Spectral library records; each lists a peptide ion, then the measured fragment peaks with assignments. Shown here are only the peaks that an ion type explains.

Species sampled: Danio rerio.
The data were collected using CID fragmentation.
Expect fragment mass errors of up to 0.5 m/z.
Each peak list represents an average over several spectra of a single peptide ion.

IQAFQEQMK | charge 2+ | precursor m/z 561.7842
peak(225.00, 13) "b2-NH3"
peak(242.00, 27) "b2"
peak(278.20, 5) "y2"
peak(296.20, 4) "b3-NH3"
peak(313.20, 14) "b3"
peak(406.20, 6) "y3"
peak(460.40, 7) "b4"
peak(505.40, 9) "y8^2+"
peak(535.40, 16) "y4"
peak(553.00, 10) "precursor-H2O^2+"
peak(571.40, 4) "b5-NH3"
peak(588.40, 3) "b5"
peak(645.40, 4) "y5-H2O"
peak(663.40, 15) "y5"
peak(810.40, 30) "y6"
peak(811.40, 13) "y6 isotope"
peak(881.60, 100) "y7"
peak(882.40, 57) "y7 isotope"
peak(976.40, 4) "b8"
P(correct): 0.99

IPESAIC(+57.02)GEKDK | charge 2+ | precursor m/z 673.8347
peak(322.20, 8) "b3-H2O"
peak(340.20, 8) "b3"
peak(372.20, 8) "y3-H2O"
peak(390.20, 9) "y3"
peak(498.20, 11) "b5"
peak(568.80, 13) "y10^2+"
peak(576.40, 15) "y5"
peak(577.40, 7) "y5 isotope"
peak(611.40, 10) "b6"
peak(617.40, 100) "y11^2+"
peak(664.80, 63) "precursor-H2O^2+"
peak(718.40, 8) "y6-H2O"
peak(736.40, 28) "y6"
peak(737.40, 11) "y6 isotope"
peak(831.40, 8) "y7-H2O"
peak(849.40, 26) "y7"
peak(850.40, 10) "y7 isotope"
peak(920.40, 11) "y8"
peak(921.40, 8) "y8 isotope"
peak(957.40, 12) "b9"
peak(958.40, 8) "b9 isotope"
peak(989.60, 7) "y9-H2O"
peak(1007.60, 29) "y9"
peak(1008.60, 17) "y9 isotope"
peak(1085.60, 8) "b10"
peak(1086.40, 6) "b10 isotope"
peak(1118.60, 8) "y10-H2O"
peak(1136.60, 14) "y10"
peak(1137.60, 9) "y10 isotope"
peak(1182.60, 8) "b11-H2O"
peak(1200.60, 12) "b11"
peak(1201.60, 8) "b11 isotope"
peak(1233.60, 7) "y11"
P(correct): 0.99